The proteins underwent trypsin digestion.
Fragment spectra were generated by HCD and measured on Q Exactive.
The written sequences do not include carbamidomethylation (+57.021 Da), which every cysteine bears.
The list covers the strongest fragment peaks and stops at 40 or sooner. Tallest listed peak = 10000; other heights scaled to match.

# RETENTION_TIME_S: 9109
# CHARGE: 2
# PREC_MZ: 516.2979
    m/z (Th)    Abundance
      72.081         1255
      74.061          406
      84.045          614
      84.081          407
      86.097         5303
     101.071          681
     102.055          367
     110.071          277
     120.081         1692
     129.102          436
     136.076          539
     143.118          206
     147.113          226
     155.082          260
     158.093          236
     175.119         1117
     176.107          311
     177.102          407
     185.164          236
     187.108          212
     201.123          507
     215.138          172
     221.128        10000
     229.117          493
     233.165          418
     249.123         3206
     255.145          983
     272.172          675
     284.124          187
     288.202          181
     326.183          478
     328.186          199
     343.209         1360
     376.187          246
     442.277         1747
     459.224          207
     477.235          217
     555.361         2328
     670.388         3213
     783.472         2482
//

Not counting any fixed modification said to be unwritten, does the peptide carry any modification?
No modifications to list.

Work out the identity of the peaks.
147.113 [y1], 477.235 [y4], 442.277 [b4], 555.361 [b5], 670.388 [b6], 129.102 [y1-18], 459.224 [y4-18], 155.082 [b2-18], 74.061 [Imm-T], 84.081 [Imm-K-17], 86.097 [Imm-L/I]

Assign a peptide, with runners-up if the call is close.
1) ATIRIDTNK - 0.95

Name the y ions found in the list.
y1 and y4.

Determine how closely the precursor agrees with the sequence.
From the calculated m/z, 516.2958, an error of +4.0 ppm follows.

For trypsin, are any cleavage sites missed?
Missed cleavages: 1; C-terminal to R4.